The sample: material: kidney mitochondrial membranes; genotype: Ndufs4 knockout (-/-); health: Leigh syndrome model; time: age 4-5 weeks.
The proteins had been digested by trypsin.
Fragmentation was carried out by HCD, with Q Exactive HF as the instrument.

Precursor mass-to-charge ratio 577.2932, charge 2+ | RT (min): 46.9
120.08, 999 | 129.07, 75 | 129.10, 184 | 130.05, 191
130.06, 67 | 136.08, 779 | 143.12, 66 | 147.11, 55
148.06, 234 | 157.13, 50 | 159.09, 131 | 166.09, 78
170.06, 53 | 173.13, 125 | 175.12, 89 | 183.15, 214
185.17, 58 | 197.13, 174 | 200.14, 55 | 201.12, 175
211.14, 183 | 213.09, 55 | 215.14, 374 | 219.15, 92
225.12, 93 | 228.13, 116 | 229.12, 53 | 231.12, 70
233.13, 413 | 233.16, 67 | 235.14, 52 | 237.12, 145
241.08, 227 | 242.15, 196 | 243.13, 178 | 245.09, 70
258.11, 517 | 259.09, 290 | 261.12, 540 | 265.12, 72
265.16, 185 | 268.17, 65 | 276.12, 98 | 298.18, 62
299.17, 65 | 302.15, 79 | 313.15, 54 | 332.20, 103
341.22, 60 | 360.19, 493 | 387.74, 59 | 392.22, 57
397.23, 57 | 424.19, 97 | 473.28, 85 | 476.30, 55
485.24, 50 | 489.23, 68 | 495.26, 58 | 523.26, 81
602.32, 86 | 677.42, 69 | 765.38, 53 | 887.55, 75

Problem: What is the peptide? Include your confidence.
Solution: EIYPYVIQE
Reliability: high, 98%
Other possibilities: -

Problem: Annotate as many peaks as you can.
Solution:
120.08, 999 [none] | 129.07, 75 [none] | 129.10, 184 [none] | 130.05, 191 [y(1)-H2O]
130.06, 67 [none] | 136.08, 779 [immonium Y] | 143.12, 66 [none] | 147.11, 55 [none]
148.06, 234 [y(1)] | 157.13, 50 [none] | 159.09, 131 [none] | 166.09, 78 [none]
170.06, 53 [none] | 173.13, 125 [none] | 175.12, 89 [none] | 183.15, 214 [none]
185.17, 58 [none] | 197.13, 174 [none] | 200.14, 55 [none] | 201.12, 175 [none]
211.14, 183 [none] | 213.09, 55 [none] | 215.14, 374 [a(2)] | 219.15, 92 [none]
225.12, 93 [b(2)-H2O] | 228.13, 116 [none] | 229.12, 53 [none] | 231.12, 70 [none]
233.13, 413 [none] | 233.16, 67 [none] | 235.14, 52 [none] | 237.12, 145 [none]
241.08, 227 [none] | 242.15, 196 [none] | 243.13, 178 [b(2)] | 245.09, 70 [none]
258.11, 517 [y(2)-H2O] | 259.09, 290 [y(2)-NH3] | 261.12, 540 [none] | 265.12, 72 [none]
265.16, 185 [none] | 268.17, 65 [none] | 276.12, 98 [y(2)] | 298.18, 62 [none]
299.17, 65 [none] | 302.15, 79 [none] | 313.15, 54 [none] | 332.20, 103 [none]
341.22, 60 [internal-VIQ] | 360.19, 493 [internal-PYV] | 387.74, 59 [none] | 392.22, 57 [none]
397.23, 57 [none] | 424.19, 97 [internal-YPY] | 473.28, 85 [internal-PYVI] | 476.30, 55 [none]
485.24, 50 [b(4)-H2O] | 489.23, 68 [none] | 495.26, 58 [none] | 523.26, 81 [internal-YPYV]
602.32, 86 [none] | 677.42, 69 [none] | 765.38, 53 [b(6)] | 887.55, 75 [none]

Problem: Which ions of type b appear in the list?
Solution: b2 and b6.

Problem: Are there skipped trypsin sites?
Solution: Zero.

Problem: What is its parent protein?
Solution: Cytochrome c oxidase subunit 5A, mitochondrial (Cox5a, P12787), residues 117 to 125.